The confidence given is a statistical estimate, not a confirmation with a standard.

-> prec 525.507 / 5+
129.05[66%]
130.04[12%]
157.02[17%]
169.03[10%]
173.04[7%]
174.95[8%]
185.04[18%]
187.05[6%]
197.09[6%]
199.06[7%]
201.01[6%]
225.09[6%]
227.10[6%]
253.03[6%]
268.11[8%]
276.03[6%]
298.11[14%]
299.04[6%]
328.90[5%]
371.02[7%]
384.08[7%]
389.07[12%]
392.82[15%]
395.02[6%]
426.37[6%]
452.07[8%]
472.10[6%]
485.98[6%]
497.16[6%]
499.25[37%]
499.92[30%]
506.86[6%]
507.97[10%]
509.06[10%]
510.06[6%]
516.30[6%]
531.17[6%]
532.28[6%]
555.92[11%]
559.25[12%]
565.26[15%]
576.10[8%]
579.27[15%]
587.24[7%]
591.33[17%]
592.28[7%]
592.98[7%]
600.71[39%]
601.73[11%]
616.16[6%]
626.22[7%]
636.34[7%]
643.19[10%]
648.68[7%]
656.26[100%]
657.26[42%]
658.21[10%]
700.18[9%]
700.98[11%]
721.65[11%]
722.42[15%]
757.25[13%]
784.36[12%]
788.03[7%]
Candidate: none found

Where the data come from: Taxon: Homo sapiens. The sample: run type: fraction series; material: subcutaneous adipose tissue; fraction: gel slice 1. The proteins underwent trypsin digestion. Data acquired on Orbitrap Fusion Lumos. Fragment masses are of low resolution, good to about 0.5 m/z.